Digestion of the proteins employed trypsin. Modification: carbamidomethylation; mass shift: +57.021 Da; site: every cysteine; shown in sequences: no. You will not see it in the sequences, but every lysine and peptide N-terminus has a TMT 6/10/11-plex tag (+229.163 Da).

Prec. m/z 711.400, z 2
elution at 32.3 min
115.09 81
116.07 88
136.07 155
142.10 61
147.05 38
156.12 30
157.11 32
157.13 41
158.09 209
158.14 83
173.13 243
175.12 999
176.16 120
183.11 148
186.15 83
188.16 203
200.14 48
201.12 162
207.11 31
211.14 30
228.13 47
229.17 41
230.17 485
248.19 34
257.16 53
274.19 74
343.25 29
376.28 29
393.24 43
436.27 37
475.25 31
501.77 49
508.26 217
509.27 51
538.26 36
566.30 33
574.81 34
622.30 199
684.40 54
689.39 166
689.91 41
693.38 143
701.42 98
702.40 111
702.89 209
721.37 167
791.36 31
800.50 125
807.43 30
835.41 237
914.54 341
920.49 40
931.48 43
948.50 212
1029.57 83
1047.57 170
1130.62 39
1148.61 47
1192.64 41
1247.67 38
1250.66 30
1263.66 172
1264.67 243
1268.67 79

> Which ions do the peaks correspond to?
136.07 [Imm-Y], 157.11 [y_1-H2O], 158.09 [y_1-NH3], 173.13 [int. VT-CO], 175.12 [y_1], 183.11 [int. VT-H2O], 200.14 [int. NL-CO], 201.12 [int. VT], 228.13 [int. NL], 230.17 [cleaved tag], 257.16 [y_2-NH3], 274.19 [y_2], 393.24 [b_1], 508.26 [b_2], 622.30 [b_3], 684.40 [y_6-NH3], 693.38 [a_4], 701.42 [y_6], 702.40 [precursor-H2O^2], 702.89 [precursor-NH3^2], 721.37 [b_4], 800.50 [y_7], 835.41 [b_5], 914.54 [y_8], 920.49 [a_6], 931.48 [b_6-NH3], 948.50 [b_6], 1029.57 [y_9], 1047.57 [b_7], 1148.61 [b_8], 1247.67 [b_9]

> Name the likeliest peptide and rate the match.
YDNVNLVTVR, probability 0.99

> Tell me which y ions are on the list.
y1, y2, y6, y7, y8 and y9.

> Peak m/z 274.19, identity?
Assignment for m/z 274.19: y_2, i.e. the last 2 residues (VR), charge 1+.

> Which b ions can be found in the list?
b1, b2, b3, b4, b5, b6, b7, b8 and b9.